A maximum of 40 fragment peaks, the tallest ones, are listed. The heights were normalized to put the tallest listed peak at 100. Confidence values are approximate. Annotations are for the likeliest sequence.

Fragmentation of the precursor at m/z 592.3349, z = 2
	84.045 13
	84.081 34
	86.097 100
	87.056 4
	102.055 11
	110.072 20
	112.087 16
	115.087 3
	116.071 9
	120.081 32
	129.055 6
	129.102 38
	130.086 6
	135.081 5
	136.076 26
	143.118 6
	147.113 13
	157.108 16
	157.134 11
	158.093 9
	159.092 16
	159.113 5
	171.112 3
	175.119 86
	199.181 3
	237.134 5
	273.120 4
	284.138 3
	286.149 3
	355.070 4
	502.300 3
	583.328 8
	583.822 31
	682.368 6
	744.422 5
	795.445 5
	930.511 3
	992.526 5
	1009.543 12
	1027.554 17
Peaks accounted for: 84.045 [imm(E-H2O)], 86.097 [imm(L/I)], 102.055 [imm(E)], 112.087 [imm(R-NH3)], 157.108 [y1-H2O], 158.093 [y1-NH3], 159.092 [imm(W)], 175.119 [y1], 237.134 [b2-NH3], 273.120 [y2-NH3], 284.138 [int PW], 502.300 [y4], 583.328 [prec-H2O^2], 583.822 [prec-NH3^2], 682.368 [b5], 744.422 [y6], 795.445 [b6], 930.511 [y7], 992.526 [b8-NH3], 1009.543 [b8], 1027.554 [y8]
Candidate sequences:
* RPWLELVDR - firm, 99%
Chemical formula: C54H86N16O14
Calculated monoisotopic mass: 1182.6509 Da
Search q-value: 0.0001
Precursor neutral mass: 1182.655 Da
Order not shown by the fragments: L4-E5, V7-D8

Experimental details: The sample originates from Arabidopsis thaliana. Sample details: strain: Col-0; material: roots; treatment: naphthyl acetic acid; dose: 5 µM; time: 3 days after treatment (17 days growth); medium: 0.3x Murashige and Skoog, 1% sucrose, liquid; extract: anti-GFP co-immunoprecipitation of crosslinked microsomes. Protease used: trypsin. Measured on Q Exactive.